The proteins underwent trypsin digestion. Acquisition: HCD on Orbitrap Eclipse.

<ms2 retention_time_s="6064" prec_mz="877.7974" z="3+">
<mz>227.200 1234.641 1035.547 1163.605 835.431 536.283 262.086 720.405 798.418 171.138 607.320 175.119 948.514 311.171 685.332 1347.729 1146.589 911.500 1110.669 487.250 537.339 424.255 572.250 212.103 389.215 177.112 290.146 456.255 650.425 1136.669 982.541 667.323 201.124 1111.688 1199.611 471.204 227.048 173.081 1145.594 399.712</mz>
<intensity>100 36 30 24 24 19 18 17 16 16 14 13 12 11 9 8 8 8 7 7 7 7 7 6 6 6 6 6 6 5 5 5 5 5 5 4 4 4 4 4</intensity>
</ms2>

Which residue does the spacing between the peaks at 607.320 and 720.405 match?
For a gap of 113.085, the match is leucine or isoleucine (L/I), with residue mass 113.084.

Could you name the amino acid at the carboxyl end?
Arginine [R].

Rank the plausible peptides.
TC[Carbamidomethyl]PNVLILATSNLAQSIDLAFVDR
Estimated confidence: firm, 99%

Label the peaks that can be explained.
m/z 175.119: y1
m/z 201.124: internal SI
m/z 212.103: internal PN
m/z 262.086: b2
m/z 290.146: y2
m/z 311.171: internal PNV
m/z 389.215: y3
m/z 424.255: internal PNVL
m/z 471.204: internal C[Carbamidomethyl]PNV
m/z 536.283: y4
m/z 537.339: internal PNVLI
m/z 572.250: b5
m/z 607.320: y5
m/z 650.425: internal PNVLIL
m/z 667.323: b6-H2O
m/z 685.332: b6
m/z 720.405: y6
m/z 798.418: b7
m/z 835.431: y7
m/z 911.500: b8
m/z 948.514: y8
m/z 982.541: b9
m/z 1035.547: y9
m/z 1145.594: y10-H2O
m/z 1146.589: y10-NH3
m/z 1163.605: y10
m/z 1234.641: y11
m/z 1347.729: y12

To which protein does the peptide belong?
LD24646p (pch2, Q8SX76), residues 282 to 305.

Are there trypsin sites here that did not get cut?
Count: 0.

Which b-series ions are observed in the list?
b2, b5, b6, b7, b8 and b9.

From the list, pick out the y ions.
y1, y2, y3, y4, y5, y6, y7, y8, y9, y10, y11 and y12.